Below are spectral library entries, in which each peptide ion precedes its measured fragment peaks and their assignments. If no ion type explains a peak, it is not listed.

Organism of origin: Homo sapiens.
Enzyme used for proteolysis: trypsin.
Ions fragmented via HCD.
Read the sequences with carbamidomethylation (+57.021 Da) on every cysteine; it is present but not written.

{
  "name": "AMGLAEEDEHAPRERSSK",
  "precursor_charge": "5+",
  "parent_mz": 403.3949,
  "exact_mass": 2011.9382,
  "m_z": [102.055, 104.053, 110.072, 129.102, 130.086, 147.113, 175.090, 203.085, 242.150, 260.106, 356.527, 399.541, 430.242, 437.884, 457.242, 465.759, 480.898, 481.234, 523.914, 524.249, 534.290, 547.593, 589.806, 598.810, 656.324, 711.840, 712.335, 720.845, 776.363, 785.367, 820.886, 821.388],
  "rel_int": [48, 100, 29, 57, 40, 73, 91, 23, 10, 13, 11, 9, 18, 16, 11, 30, 15, 17, 11, 18, 39, 65, 10, 36, 49, 20, 24, 87, 13, 36, 18, 23],
  "label": ["E immonium", "M immonium", "H immonium", "y1-H2O", "y1-NH3", "y1", "a2", "b2", "internal GLA", "b3", "y9^3+", "y10^3+", "y7^2+", "y11^3+", "y8-NH3^2+", "y8^2+", "y12^3+", "y12^3+ isotope", "y13^3+", "y13^3+ isotope", "y9^2+", "y14^3+", "y10-H2O^2+", "y10^2+", "y11^2+", "y12-H2O^2+", "y12-NH3^2+", "y12^2+", "y13-H2O^2+", "y13^2+", "y14^2+", "y14^2+ isotope"]
}
Posterior probability: 0.99

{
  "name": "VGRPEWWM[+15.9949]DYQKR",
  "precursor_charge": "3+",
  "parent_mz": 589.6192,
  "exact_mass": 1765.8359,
  "m_z": [112.088, 129.102, 136.076, 157.097, 159.092, 175.119, 199.107, 227.103, 263.070, 285.203, 286.186, 292.129, 297.671, 303.214, 313.198, 355.185, 363.189, 396.703, 414.245, 428.702, 431.273, 449.149, 456.231, 511.301, 521.742, 529.750, 539.294, 568.286, 583.614, 594.337, 691.356, 692.339, 697.383, 709.362, 725.372, 792.398, 802.390, 834.398, 838.396, 856.399, 883.458, 911.451, 978.482, 1042.480, 1173.514],
  "rel_int": [2, 7, 11, 2, 100, 26, 3, 3, 3, 2, 3, 2, 12, 12, 25, 14, 7, 15, 3, 14, 25, 2, 15, 9, 12, 3, 63, 69, 4, 55, 3, 3, 20, 90, 83, 70, 19, 11, 4, 39, 12, 27, 8, 4, 8],
  "label": ["R-NH3 immonium", "a2", "Y immonium", "b2", "W immonium", "y1", "internal PE-CO", "internal PE", "internal M[+15.9949]D", "a3", "y2-NH3", "internal YQ", "y4^2+", "y2", "b3", "y5^2+", "b6^2+", "y6-CH4SO^2+", "y3-NH3", "y6^2+", "y3", "internal WM[+15.9949]D", "b7^2+", "a5", "y7^2+", "b8^2+", "b5", "prec-CH4SO^3+", "prec-H2O^3+", "y4", "y5-H2O", "y5-NH3", "a6", "y5", "b6", "y6-CH4SO", "y12-CH4SO^2+", "y12^2+", "y6-H2O", "y6", "a7", "b7", "y7-CH4SO", "y7", "b9"]
}
Posterior probability: 0.99

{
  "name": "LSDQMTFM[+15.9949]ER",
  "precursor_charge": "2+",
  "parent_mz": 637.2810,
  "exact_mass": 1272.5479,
  "m_z": [101.071, 120.081, 158.092, 173.129, 175.072, 175.119, 183.113, 201.124, 203.067, 216.098, 232.112, 244.093, 260.106, 286.150, 298.140, 304.161, 313.114, 316.150, 331.125, 350.161, 375.134, 387.198, 416.213, 426.198, 427.183, 434.169, 444.209, 451.197, 470.704, 479.709, 528.715, 534.268, 557.236, 572.227, 575.249, 598.266, 635.315, 681.300, 699.313, 766.356, 812.346, 830.353, 894.414, 940.393, 941.389, 958.411, 1009.442, 1056.411, 1073.437, 1096.473, 1142.453, 1143.451, 1160.473],
  "rel_int": [19, 6, 3, 42, 5, 28, 6, 41, 13, 3, 3, 39, 3, 3, 17, 15, 4, 14, 24, 4, 5, 6, 3, 3, 5, 3, 15, 19, 18, 3, 2, 18, 3, 3, 4, 44, 51, 4, 100, 45, 6, 82, 19, 2, 17, 22, 26, 4, 29, 23, 4, 8, 31],
  "label": ["Q immonium", "F immonium", "y1-NH3", "a2", "internal SD-CO", "y1", "b2-H2O", "b2", "internal SD", "internal DQ-CO", "internal QM-CO", "internal DQ", "internal QM", "y2-H2O", "b3-H2O", "y2", "internal SDQ-H2O", "b3", "internal SDQ", "y5^2+", "internal DQM", "y3-CH4SO", "a4", "b4-H2O", "b4-NH3", "y3-NH3", "b4", "y3", "y7-H2O^2+", "y7^2+", "y8-NH3^2+", "y4-CH4SO", "b5-H2O", "y9-NH3^2+", "b5", "y4", "y5-CH4SO", "y5-H2O", "y5", "y6-CH4SO", "y6-H2O", "y6", "y7-CH4SO", "y7-H2O", "y7-NH3", "y7", "y8-CH4SO", "y8-NH3", "y8", "y9-CH4SO", "y9-H2O", "y9-NH3", "y9"]
}
Posterior probability: 0.99

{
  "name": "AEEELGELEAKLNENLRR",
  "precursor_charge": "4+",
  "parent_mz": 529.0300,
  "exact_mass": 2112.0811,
  "m_z": [102.056, 112.088, 158.093, 173.092, 175.119, 201.087, 300.156, 457.763, 514.619, 521.810, 548.814, 557.330, 613.342, 621.850, 678.393, 742.909, 762.914, 771.424, 784.402, 827.964, 897.484],
  "rel_int": [84, 11, 15, 100, 88, 52, 20, 15, 17, 16, 9, 48, 9, 45, 51, 14, 13, 71, 9, 28, 10],
  "label": ["E immonium", "R-NH3 immonium", "y1-NH3", "a2", "y1", "b2", "internal ELG", "y7^2+", "y13^3+", "y8^2+", "y9-NH3^2+", "y9^2+", "y10-NH3^2+", "y10^2+", "y11^2+", "y12^2+", "y13-NH3^2+", "y13^2+", "y6-NH3", "y14^2+", "y7-NH3"]
}
Posterior probability: 0.99

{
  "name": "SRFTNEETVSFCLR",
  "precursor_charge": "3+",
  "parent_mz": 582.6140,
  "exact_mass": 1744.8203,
  "m_z": [102.055, 112.087, 120.081, 133.043, 158.092, 173.128, 175.119, 183.113, 187.108, 201.123, 207.112, 216.097, 226.082, 227.114, 235.107, 244.093, 244.142, 271.174, 288.202, 395.136, 431.207, 448.233, 464.261, 492.257, 577.294, 595.301, 606.298, 682.333, 707.347, 735.340, 781.401, 836.384, 864.381, 882.448, 937.431, 947.419, 965.428],
  "rel_int": [34, 5, 76, 11, 8, 21, 47, 4, 5, 9, 22, 4, 5, 11, 5, 6, 5, 6, 11, 6, 10, 23, 4, 7, 8, 29, 24, 100, 18, 31, 23, 10, 22, 24, 9, 21, 12],
  "label": ["E immonium", "R-NH3 immonium", "F immonium", "C(cam) immonium", "y1-NH3", "internal TV-CO", "y1", "internal TV-H2O", "internal VS", "internal TV", "internal SF-CO", "internal TN", "internal NE-H2O", "b2-NH3", "internal SF", "internal NE", "b2", "y2-NH3", "y2", "internal SFC", "y3-NH3", "y3", "a4", "b4", "y4-H2O", "y4", "b5", "y5", "a6", "b6", "y6", "a7", "b7", "y7", "a8", "b8-H2O", "b8"]
}
Posterior probability: 0.99